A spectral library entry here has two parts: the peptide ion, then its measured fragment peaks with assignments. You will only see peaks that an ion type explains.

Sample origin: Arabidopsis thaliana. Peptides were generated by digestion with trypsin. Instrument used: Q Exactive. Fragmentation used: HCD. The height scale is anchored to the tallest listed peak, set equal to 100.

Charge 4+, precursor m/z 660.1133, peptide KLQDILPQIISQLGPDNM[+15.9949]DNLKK
1260.6304=13 (y11)
1147.5359=22 (y10)
1090.5243=16 (y9)
1083.5428=8 (y10-CH4SO)
1049.6398=27 (b9)
963.9985=22 (y17^2+)
936.5494=62 (b8)
915.4825=10 (y16^2+)
906.9715=6 (y16-NH3^2+)
878.4434=8 (y7)
851.4440=37 (y15^2+)
794.9033=65 (y14^2+)
762.9031=9 (y14-CH4SO^2+)
738.3617=79 (y13^2+)
729.3586=6 (y13-H2O^2+)
711.4391=100 (b6)
694.8449=9 (y12^2+)
686.3312=9 (y12-NH3^2+)
683.4445=13 (a6)
667.3769=10 (internal PQIISQ)
643.0034=65 (y17^3+)
630.8174=31 (y11^2+)
598.3539=41 (b5)
581.8609=6 (b10^2+)
574.2730=40 (y10^2+)
545.7643=19 (y9^2+)
542.2786=7 (y10-CH4SO^2+)
525.3212=13 (b9^2+)
485.2723=12 (b4)
468.7796=14 (b8^2+)
467.2600=6 (b4-H2O)
452.2878=9 (internal ILPQ)
442.2680=6 (internal QIIS)
404.7501=6 (b7^2+)
339.2027=11 (internal LPQ)
329.1819=9 (internal ISQ)
311.1721=6 (internal ISQ-H2O)
275.2075=7 (y2)
226.1187=49 (internal PQ)
216.0979=20 (internal SQ)
201.1231=6 (internal IS)
198.1239=6 (internal PQ-CO)
How sure: 99%

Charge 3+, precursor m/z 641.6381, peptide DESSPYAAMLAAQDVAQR
1244.6489=9 (y12)
1174.6046=7 (y11 13C)
1173.6073=7 (y11)
1136.4968=6 (b11)
1102.5726=15 (y10)
1065.4567=8 (b10)
971.5293=33 (y9)
952.3751=41 (b9)
934.3629=13 (b9-H2O)
858.4439=96 (y8)
841.4175=11 (y8-NH3)
821.3268=25 (b8)
803.3161=10 (b8-H2O)
787.4058=100 (y7)
752.8823=23 (y14^2+)
750.2988=12 (b7)
716.3690=72 (y6)
699.3435=7 (y6-NH3)
647.3273=11 (internal PYAAML)
588.3099=63 (y5)
473.2836=30 (y4)
403.1994=14 (internal PYAA)
401.1308=18 (b4-H2O)
394.2084=10 (y7^2+)
374.2146=38 (y3)
349.6848=8 (y6-H2O^2+)
332.1613=19 (internal PYA)
332.1094=14 (b3)
314.0985=22 (b3-H2O)
303.1776=12 (y2)
245.0771=70 (b2)
217.0818=68 (a2)
200.1033=6 (internal AQ)
185.1290=7 (internal LA)
175.1193=31 (y1)
How sure: 99%

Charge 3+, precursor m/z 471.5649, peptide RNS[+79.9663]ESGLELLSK
953.3729=10 (b8)
855.3936=7 (b8-H3PO4)
846.4959=7 (y8)
824.3317=12 (b7)
759.4623=40 (y7)
726.3537=11 (b7-H3PO4)
711.2457=43 (b6)
702.4414=23 (y6)
693.2336=24 (b6-H2O)
654.2244=7 (b5)
636.2144=8 (b5-H2O)
613.2688=48 (b6-H3PO4)
589.3556=100 (y5)
571.3452=12 (y5-H2O)
567.1918=7 (b4)
556.2467=10 (b5-H3PO4)
469.2154=45 (b4-H3PO4)
460.3130=40 (y4)
423.7502=5 (y8^2+)
413.2392=4 (internal GLEL)
380.2341=5 (y7^2+)
363.6810=5 (b7-H3PO4^2+)
356.2185=5 (internal LEL)
351.7232=12 (y6^2+)
347.2290=32 (y3)
347.1201=4 (b6-H2O^2+)
340.1727=12 (b3-H3PO4)
338.2076=5 (internal LEL-H2O)
318.6103=5 (b5-H2O^2+)
307.1384=4 (b6-H3PO4^2+)
278.6276=9 (b5-H3PO4^2+)
271.1516=34 (b2)
243.1340=13 (internal LE)
235.1113=11 (b4-H3PO4^2+)
234.1449=49 (y2)
216.1343=9 (y2-H2O)
215.1397=6 (internal LE-CO)
171.1132=12 (internal GL)
147.1128=12 (y1)
How sure: 99%

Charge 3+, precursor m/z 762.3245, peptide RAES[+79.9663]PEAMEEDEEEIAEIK
1464.6483=11 (y12)
1333.6040=23 (y11)
1325.4778=8 (b11)
1210.4517=16 (b10)
1204.5580=32 (y10)
1186.5432=8 (y10-H2O)
1112.4764=6 (b10-H3PO4)
1081.4032=25 (b9)
1075.5151=48 (y9)
960.4898=25 (y8)
952.3588=49 (b8)
856.8037=12 (b14^2+)
854.3846=14 (b8-H3PO4)
831.4478=40 (y7)
821.3195=100 (b7)
750.2812=48 (b6)
732.8264=8 (y12^2+)
723.3411=24 (b7-H3PO4)
702.4045=32 (y6)
652.3060=16 (b6-H3PO4)
602.7786=8 (y10^2+)
573.3594=21 (y5)
505.1605=7 (internal MEED)
503.1656=9 (internal EEDE)
492.2168=7 (b9-H3PO4^2+)
460.2769=43 (y4)
426.2108=27 (b4-H3PO4)
389.2400=19 (y3)
374.1191=17 (internal EED)
371.2292=15 (y3-H2O)
356.1090=16 (internal EED-H2O)
326.6566=9 (b6-H3PO4^2+)
261.0908=18 (internal ME)
260.1971=33 (y2)
259.0926=21 (internal EE)
245.0764=12 (internal ED)
243.1344=6 (internal EI)
241.0824=7 (internal EE-H2O)
228.1461=8 (b2)
227.0657=8 (internal ED-H2O)
How sure: 99%